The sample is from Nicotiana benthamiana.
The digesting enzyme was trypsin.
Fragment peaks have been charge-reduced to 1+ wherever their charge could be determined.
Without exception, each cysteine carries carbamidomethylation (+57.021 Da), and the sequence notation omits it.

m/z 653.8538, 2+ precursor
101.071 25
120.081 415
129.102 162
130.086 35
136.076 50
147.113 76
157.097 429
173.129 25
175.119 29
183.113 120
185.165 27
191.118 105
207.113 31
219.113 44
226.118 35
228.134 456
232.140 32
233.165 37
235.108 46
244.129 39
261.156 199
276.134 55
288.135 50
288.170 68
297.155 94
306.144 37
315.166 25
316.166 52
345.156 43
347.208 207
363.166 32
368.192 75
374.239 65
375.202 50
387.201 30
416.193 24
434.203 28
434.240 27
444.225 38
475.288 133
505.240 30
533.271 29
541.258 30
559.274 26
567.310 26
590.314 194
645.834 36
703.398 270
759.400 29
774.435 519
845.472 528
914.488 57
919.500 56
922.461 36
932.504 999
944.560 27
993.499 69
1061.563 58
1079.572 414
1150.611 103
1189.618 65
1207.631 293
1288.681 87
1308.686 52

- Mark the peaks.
  147.113 -> y1, 261.156 -> y2, 374.239 -> y3, 475.288 -> y4, 590.314 -> y5, 703.398 -> y6, 774.435 -> y7, 845.472 -> y8, 932.504 -> y9, 1079.572 -> y10, 1150.611 -> y11, 1207.631 -> y12, 157.097 -> b2, 228.134 -> b3, 375.202 -> b4, 533.271 -> b6, 130.086 -> y1-NH3, 244.129 -> y2-NH3, 914.488 -> y9-H2O, 1061.563 -> y10-H2O, 1189.618 -> y12-H2O, 444.225 -> b5-H2O, 129.102 -> a2, 347.208 -> a4, 191.118 -> AF-CO internal, 207.113 -> FS-CO internal, 219.113 -> AF internal, 235.108 -> FS internal, 276.134 -> GAF internal, 288.135 -> AFS-H2O internal, 306.144 -> AFS internal, 363.166 -> GAFS internal, 120.081 -> immonium F

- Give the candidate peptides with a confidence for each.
  VGAFSAALDTINK
Estimated confidence: very strong
Not ruled out: -

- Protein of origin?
  Nuclear pore protein (LOC104242925, A0A1U7Y305, Nicotiana sylvestris), residues 688 to 700 (not unique: other genes encoding it, 3).

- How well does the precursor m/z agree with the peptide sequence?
  The calculated m/z comes out at 653.8537, for an error of +0.1 ppm.

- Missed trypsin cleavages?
  None present.